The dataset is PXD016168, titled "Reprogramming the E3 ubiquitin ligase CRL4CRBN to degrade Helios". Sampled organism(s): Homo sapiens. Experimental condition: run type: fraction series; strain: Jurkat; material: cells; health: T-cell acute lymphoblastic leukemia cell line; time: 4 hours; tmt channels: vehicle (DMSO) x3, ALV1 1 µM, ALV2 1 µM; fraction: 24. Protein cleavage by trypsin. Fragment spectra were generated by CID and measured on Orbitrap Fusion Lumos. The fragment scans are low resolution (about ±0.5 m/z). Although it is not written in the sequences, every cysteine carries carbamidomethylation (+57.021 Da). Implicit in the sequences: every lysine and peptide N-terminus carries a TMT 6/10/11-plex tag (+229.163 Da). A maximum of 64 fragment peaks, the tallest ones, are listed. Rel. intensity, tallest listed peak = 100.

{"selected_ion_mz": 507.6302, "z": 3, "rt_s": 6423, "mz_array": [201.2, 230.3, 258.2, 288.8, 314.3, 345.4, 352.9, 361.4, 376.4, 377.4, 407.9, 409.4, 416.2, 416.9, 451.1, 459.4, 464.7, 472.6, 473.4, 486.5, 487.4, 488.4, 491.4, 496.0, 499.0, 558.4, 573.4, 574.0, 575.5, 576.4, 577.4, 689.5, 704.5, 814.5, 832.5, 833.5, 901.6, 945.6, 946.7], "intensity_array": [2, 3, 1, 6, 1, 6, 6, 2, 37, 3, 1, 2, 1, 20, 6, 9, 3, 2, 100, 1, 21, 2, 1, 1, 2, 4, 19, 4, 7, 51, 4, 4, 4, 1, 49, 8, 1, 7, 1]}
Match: LTMEQIAEK
Match probability: 99%
Mods: only the fixed ones; Theoretical neutral mass: 1519.8686 Da; Cleavages seen: 5 of 8; Protein: DNA-directed RNA polymerase II subunit RPB1 (POLR2A, P24928); Location: 1226-1234; Taxon: Homo sapiens; Neutral mass: 1519.869 Da; Order taken from the database: L1-M3, A7-E8
Peak identities: 376.4 y1; 576.4 y3; 689.5 y4; 345.4 y4^2; 575.5 b3; 704.5 b4; 352.9 b4^2; 832.5 b5; 416.9 b5^2; 945.6 b6; 473.4 b6^2; 573.4 b8^2; 487.4 y2-H2O; 377.4 y1 M+1; 577.4 y3 M+1; 833.5 b5 M+1